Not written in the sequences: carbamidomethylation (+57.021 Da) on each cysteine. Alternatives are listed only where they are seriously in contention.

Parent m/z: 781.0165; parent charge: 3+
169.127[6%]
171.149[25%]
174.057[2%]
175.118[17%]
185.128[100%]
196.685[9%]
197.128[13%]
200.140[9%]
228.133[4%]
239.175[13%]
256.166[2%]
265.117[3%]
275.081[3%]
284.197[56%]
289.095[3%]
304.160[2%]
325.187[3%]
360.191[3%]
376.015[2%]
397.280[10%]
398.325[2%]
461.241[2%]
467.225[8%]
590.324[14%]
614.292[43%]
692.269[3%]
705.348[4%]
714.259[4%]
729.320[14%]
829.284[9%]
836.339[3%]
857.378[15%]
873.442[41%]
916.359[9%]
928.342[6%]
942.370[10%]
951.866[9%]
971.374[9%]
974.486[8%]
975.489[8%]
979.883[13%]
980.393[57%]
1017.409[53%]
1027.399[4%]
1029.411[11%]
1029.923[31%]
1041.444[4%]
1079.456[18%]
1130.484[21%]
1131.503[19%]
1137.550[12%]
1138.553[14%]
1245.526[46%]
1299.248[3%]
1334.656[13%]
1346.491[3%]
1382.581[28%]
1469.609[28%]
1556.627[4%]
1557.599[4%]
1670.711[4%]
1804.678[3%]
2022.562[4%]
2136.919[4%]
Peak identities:
175.118	y1 +R
304.160	y2 +E
467.225	y3 +Y
614.292	y4 +F
729.320	y5 +D
857.378	y6 +Q
1017.409	y7 +C
1130.484	y8 +I
1245.526	y9 +D
1382.581	y10 +H
1469.609	y11 +S
1556.627	y12 +S
979.883	y16^2+
185.128	b2 +AI
284.197	b3 +V
942.370	y15-18^2+
971.374	y16-17^2+
256.166	internal VVG
275.081	internal CN
289.095	internal CQ
Match: AIVVGACNSSHDICQDFYER 0.99
Modifications: only the fixed ones
Chemical formula: C98H149N29O34S2
Mass error: +0.6 ppm
Bonds covered: 15 of 19
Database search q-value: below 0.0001
From protein: FAD/NAD(P)-binding domain-containing protein (SMACR_05687, A0A8S8ZW16)
Protein positions: 417-436
Looks chimeric with: NLPVYTPADSAVASR [z=2] - b2 228.133, b3 325.187, y6 590.324, y7 705.348, y9 873.442, y10 974.486, y11 1137.550

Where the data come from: Source species: Sordaria macrospora. Sample conditions: strain: R19027 (wild type); genotype: wild type; genome: PRJNA391581; material: mycelium; time: 7 days; medium: BMM liquid medium; method: trypsin digestion, pH 8. Proteins were digested with trypsin.